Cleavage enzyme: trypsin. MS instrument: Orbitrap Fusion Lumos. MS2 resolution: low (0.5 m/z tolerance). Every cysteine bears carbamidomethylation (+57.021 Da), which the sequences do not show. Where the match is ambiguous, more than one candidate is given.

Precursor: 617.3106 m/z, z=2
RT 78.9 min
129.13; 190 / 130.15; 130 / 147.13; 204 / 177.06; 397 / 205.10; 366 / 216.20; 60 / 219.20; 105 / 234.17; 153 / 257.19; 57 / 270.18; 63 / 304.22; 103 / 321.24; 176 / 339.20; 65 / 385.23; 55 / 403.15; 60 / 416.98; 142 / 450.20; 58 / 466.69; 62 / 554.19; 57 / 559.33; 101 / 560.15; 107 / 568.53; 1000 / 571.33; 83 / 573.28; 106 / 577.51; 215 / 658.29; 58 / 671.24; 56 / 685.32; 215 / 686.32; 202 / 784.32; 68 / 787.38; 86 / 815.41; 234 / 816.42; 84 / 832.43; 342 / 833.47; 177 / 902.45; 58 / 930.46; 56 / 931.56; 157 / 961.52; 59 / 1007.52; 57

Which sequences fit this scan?
GFVFNS[Phospho]VQKK, almost certain, 99%

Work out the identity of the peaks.
- 147.13: y1
- 403.15: y3
- 930.46: y7
- 205.10: b2
- 304.22: b3
- 129.13: y1-18
- 257.19: y2-18
- 385.23: y3-18
- 571.33: y5-98
- 685.32: y6-98
- 832.43: y7-98
- 416.98: y7-98^2
- 931.56: y8-98
- 177.06: a2
- 568.53: p-98^2
- 833.47: y7-98 isotope

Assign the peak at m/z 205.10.
The annotation at m/z 205.10 is b2, which stands for the first 2 residues (GF), charge 1+.

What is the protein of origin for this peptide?
Nucleoporin NUP60 (NUP60, P39705), residues 468 to 477.